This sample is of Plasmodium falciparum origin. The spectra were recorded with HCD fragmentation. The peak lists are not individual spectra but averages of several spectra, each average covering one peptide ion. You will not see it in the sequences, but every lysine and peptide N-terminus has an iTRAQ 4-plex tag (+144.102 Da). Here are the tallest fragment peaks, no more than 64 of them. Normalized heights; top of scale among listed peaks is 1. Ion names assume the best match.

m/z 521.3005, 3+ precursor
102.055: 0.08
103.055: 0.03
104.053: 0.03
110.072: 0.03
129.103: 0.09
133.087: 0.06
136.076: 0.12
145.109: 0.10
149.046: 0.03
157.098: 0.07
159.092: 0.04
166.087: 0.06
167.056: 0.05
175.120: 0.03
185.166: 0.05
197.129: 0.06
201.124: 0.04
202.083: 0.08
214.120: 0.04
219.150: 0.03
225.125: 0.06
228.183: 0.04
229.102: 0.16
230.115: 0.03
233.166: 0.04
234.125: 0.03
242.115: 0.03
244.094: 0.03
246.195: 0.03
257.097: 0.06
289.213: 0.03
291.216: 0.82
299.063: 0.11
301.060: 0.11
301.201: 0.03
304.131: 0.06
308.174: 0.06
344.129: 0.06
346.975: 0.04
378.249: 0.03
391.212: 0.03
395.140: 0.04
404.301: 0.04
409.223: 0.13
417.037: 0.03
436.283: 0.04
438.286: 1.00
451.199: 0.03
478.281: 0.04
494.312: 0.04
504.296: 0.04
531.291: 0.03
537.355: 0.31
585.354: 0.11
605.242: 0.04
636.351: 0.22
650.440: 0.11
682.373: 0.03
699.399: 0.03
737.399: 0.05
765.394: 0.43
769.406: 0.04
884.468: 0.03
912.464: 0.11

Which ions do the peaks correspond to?
291.216 (y1 +K) | 438.286 (y2 +F) | 537.355 (y3 +V) | 650.440 (y4 +L) | 308.174 (b1 +Y) | 409.223 (b2 +T) | 636.351 (b4 +IN) | 765.394 (b5 +E) | 912.464 (b6 +F) | 391.212 (b2-H2O) | 504.296 (b3-H2O) | 494.312 (a3) | 737.399 (a5) | 884.468 (a6) | 244.094 (int(NE)) | 102.055 (immonium E) | 136.076 (immonium Y) | 145.109 (whole tag)

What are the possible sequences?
{"YTINEFLVFK": 0.99}